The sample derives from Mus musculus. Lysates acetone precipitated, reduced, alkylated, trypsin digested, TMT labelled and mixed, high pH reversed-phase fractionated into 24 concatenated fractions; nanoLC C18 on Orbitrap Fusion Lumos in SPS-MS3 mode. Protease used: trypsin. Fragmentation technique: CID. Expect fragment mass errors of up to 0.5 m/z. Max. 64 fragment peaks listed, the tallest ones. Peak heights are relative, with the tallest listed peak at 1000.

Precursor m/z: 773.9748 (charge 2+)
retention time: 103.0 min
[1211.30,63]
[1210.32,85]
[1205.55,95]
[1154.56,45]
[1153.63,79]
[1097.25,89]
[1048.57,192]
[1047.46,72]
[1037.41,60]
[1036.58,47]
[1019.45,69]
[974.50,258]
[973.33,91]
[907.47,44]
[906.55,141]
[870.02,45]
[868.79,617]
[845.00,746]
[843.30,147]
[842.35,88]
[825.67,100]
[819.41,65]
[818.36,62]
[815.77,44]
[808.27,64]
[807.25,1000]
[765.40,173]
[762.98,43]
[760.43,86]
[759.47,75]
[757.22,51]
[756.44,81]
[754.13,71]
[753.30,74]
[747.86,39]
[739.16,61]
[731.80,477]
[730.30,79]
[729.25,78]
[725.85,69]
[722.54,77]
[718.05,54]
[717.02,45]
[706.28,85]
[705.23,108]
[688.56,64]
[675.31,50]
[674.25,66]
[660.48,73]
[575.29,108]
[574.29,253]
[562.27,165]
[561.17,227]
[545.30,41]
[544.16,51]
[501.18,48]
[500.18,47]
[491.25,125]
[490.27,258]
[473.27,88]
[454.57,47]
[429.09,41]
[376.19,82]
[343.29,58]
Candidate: (+229.16)-LWSLLMPTK(+229.16) [90%]
Molecular formula: C68[13C]8H125N13[15N]2O16S | Precursor error: -0.5 ppm | Bond coverage: 5 of 8 | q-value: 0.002 | Source protein: ELMO domain-containing protein 2 (Elmod2, Q8BGF6) | Location: 134-142 | Organism: Mus musculus | Neutral mass: 1545.935 Da | Order not fixed by the main ion series: W2-L4, P7-T8
Peak annotations:
343.29	b1
376.19	y1
501.18	a2
574.29	y3
575.29	y3 M+1
705.23	y4
729.25	b4
818.36	y5
842.35	b5
973.33	b6
1153.63	b8-H2O
1154.56	b8-H2O M+1